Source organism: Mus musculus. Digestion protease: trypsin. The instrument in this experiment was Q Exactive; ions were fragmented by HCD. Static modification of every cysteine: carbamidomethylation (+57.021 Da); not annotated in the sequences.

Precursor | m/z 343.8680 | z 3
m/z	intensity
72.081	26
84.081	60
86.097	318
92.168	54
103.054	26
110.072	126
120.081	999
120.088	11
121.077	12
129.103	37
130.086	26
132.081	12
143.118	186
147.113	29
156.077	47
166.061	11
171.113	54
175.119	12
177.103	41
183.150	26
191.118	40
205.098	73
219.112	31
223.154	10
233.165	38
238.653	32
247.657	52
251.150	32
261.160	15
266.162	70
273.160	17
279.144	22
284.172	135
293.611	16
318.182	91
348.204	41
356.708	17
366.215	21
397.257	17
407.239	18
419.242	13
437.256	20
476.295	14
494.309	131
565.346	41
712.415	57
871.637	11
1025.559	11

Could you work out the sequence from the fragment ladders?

From precursor m/z 343.8680 and charge 3+, the neutral mass comes to 1028.582 Da.

Start at 19.018 (water plus a proton) and follow the y series from the C-terminus:
y1 147.113: +128.095 = K
y2 284.172: +137.059 = H
y3 397.257: +113.085 = L/I
y4 494.309: +97.052 = P
y5 565.346: +71.037 = A
y6 712.415: +147.069 = F
From the final y ion to the full peptide (MH+): 317.17 = residues not identified by this step

b series, read from the N-terminus, starting from a proton (1.007):
b2 205.098: +204.091 = maybe F + G; order not shown
b3 318.182: +113.084 = L/I

Together the steps give [204.091]LFAPLHK, with each open stretch written as its mass. L is written for L/I.

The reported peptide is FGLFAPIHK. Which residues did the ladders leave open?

The gap of 204.091 is FG, calculated 204.090.
Calculated mass 1028.581 Da; observed 1028.582 Da.

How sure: 99%
Fragment assignments: 147.11 = y1 | 284.17 = y2 | 397.26 = y3 | 494.31 = y4 | 247.66 = y4 2+ | 565.35 = y5 | 712.42 = y6 | 356.71 = y6 2+ | 205.10 = b2 | 318.18 = b3 | 129.10 = y1-H2O | 130.09 = y1-NH3 | 266.16 = y2-H2O | 476.30 = y4-H2O | 177.10 = a2 | 143.12 = internal GL-CO | 171.11 = internal GL | 191.12 = internal FA-CO | 219.11 = internal FA | 223.15 = internal IH-CO | 233.17 = internal LF-CO | 251.15 = internal IH | 261.16 = internal LF | 348.20 = internal PIH | 419.24 = internal APIH | 84.08 = immonium K-NH3 | 86.10 = immonium L/I | 110.07 = immonium H | 120.08 = immonium F